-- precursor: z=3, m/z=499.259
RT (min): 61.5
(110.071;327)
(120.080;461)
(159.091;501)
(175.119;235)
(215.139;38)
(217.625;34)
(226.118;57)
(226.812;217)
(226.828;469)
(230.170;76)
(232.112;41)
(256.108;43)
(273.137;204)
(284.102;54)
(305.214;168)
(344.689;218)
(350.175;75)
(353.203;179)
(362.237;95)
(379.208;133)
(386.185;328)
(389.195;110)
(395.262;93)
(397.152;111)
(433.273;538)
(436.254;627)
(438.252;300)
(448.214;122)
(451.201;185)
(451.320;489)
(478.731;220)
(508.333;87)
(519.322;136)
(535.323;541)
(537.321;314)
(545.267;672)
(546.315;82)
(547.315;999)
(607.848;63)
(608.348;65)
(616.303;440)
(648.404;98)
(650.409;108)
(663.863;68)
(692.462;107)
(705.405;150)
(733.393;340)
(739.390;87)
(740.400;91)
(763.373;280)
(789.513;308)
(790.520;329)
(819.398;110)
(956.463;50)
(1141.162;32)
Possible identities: {"[TMTpro]-QNWFAPTGDR": "firm"}
Modified residues: a TMTpro tag on the N-terminus
Elemental formula: C61[13C]7H99N17[15N]2O19
Monoisotopic mass: 1494.7540 Da
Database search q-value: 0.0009
From protein: PilZ domain-containing protein (Bd2524, Q6MK86)
Position in protein: 123-132
Protein's organism: Bdellovibrio bacteriovorus
Precursor neutral mass: 1494.755 Da
Interpreted peaks: {"120.080": "Imm-F", "159.091": "Imm-W", "175.119": "y1+", "273.137": "y5++", "305.214": "whole tag", "433.273": "b1+", "448.214": "y4+", "519.322": "a2+", "545.267": "y5+", "547.315": "b2+", "616.303": "y6+", "705.405": "a3+", "733.393": "b3+", "763.373": "y7+"}

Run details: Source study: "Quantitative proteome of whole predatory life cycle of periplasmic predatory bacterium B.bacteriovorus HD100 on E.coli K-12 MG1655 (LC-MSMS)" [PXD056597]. The analysed material came from Bdellovibrio bacteriovorus HD100. The sample: strain: HD100 and K-12 MG1655; material: cell pellet; genotype: wild type; medium: Ca/HEPES buffer. Cleavage enzyme: trypsin. The mass spectrometer used for acquisition was Orbitrap Fusion Lumos.